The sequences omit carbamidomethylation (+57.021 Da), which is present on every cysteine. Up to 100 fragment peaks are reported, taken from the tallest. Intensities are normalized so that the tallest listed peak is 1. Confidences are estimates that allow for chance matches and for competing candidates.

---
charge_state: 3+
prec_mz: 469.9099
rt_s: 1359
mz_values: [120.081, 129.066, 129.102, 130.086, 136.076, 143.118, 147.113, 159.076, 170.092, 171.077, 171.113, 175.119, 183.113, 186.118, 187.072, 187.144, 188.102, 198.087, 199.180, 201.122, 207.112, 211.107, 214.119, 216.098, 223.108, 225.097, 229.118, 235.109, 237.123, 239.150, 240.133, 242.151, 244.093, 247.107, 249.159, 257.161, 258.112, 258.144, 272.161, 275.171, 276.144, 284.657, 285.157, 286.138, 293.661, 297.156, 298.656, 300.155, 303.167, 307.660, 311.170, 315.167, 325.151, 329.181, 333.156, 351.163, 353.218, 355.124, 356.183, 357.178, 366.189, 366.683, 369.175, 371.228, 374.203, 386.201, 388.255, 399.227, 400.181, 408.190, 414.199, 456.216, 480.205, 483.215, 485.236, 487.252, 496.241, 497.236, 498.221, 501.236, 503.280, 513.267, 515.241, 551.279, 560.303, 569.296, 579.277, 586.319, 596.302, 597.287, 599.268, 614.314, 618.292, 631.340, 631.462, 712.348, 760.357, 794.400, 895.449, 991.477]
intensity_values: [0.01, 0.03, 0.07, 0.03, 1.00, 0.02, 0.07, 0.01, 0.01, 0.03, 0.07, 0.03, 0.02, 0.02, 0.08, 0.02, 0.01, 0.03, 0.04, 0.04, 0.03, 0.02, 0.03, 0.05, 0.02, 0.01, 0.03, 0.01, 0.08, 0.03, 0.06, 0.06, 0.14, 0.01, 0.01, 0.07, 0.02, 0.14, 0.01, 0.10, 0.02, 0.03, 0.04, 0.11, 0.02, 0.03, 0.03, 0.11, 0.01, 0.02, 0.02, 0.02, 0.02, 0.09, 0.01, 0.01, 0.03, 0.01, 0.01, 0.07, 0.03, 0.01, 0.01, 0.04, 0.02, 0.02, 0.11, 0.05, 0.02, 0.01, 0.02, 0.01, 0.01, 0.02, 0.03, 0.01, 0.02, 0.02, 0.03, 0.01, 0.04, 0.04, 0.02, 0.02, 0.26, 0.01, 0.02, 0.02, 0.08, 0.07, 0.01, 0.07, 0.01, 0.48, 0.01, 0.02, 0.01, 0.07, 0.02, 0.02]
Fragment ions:
147.113 y1 +K
275.171 y2 +Q
388.255 y3 +L
503.280 y4 +D
560.303 y5 +G
631.340 y6 +A
794.400 y7 +Y
895.449 y8 +T
171.113 b2 +LG
300.155 b3 +E
399.227 b4 +V
513.267 b5 +N
614.314 b6 +T
129.102 y1-H2O
130.086 y1-NH3
257.161 y2-H2O
258.144 y2-NH3
371.228 y3-NH3
186.118 y3-NH3 2+
307.660 y6-NH3 2+
991.477 y9-H2O
496.241 b5-NH3
596.302 b6-H2O
597.287 b6-NH3
760.357 b7-NH3
143.118 a2
272.161 a3
586.319 a6
129.066 internal-AG
159.076 internal-GE-CO
187.072 internal-GE
188.102 internal-NT-CO
198.087 internal-NT-H2O
201.122 internal-EV-CO
207.112 internal-YA-CO
211.107 internal-EV-H2O
214.119 internal-VN
216.098 internal-NT
229.118 internal-EV
235.109 internal-YA
242.151 internal-LQ
244.093 internal-AGD
286.138 internal-GEV
297.156 internal-VNT-H2O
315.167 internal-VNT
357.178 internal-DLQ
400.181 internal-GEVN
414.199 internal-GDLQ
136.076 imm. Y
Match: LGEVNTYAGDLQK
Confidence: confident, 99%
Also possible: -
Formula: C61H98N16O22; Precursor error: +2.6 ppm; Bond coverage: 11 of 12; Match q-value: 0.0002; Organism: Homo sapiens; Neutral mass: 1406.708 Da

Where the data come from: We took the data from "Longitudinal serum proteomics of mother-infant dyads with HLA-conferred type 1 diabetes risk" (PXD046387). Species of origin: Homo sapiens. Sample conditions: material: serum; clinical group: HLA-conferred type 1 diabetes risk; time: time of delivery. The digestion used trypsin. These are HCD spectra acquired on Q Exactive HF.